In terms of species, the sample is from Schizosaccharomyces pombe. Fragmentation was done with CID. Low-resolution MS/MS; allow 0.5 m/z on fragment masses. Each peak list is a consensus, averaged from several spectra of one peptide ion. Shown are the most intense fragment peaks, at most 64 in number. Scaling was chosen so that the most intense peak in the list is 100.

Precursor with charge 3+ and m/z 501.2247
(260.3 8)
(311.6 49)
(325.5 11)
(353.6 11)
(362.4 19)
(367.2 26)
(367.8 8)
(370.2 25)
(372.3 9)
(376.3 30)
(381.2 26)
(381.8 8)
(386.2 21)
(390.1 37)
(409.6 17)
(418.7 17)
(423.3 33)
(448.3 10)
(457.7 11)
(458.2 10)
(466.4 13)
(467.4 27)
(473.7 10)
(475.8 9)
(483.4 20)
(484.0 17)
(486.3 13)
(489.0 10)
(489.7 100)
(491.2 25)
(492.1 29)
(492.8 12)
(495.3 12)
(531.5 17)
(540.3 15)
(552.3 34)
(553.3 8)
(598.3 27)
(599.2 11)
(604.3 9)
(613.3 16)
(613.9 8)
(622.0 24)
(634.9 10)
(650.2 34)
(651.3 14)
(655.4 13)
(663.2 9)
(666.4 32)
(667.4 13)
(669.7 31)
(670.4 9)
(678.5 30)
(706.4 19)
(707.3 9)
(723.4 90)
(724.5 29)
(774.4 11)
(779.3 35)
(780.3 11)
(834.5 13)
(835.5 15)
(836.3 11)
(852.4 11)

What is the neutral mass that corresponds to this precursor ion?
Using (m/z − 1.00728) × 3, the mass is 1500.652 Da.

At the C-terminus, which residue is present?
K, lysine.

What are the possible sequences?
1. SDHFYEGNEYIK (prob. 99%)

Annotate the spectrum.
260.3: y2
362.4: y6^2
390.1: b6^2
418.7: b7^2
423.3: y3
475.8: b8^2
540.3: b9^2
552.3: y4
553.3: y4+i
622.0: b10^2
650.2: b5 or y10^2
666.4: y5
667.4: y5+i
678.5: b11^2
723.4: y6
724.5: y6+i
779.3: b6
780.3: b6+i
852.4: y7

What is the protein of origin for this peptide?
Signal recognition particle subunit srp68 (srp68, O74436), residues 70 to 81.

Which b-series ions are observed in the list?
b6, b7, b8, b9, b10 and b11.

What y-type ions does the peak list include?
y2, y3, y4, y5, y6 and y7.

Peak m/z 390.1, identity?
m/z 390.1 = b6^2; the first 6 residues (SDHFYE), charge 2+.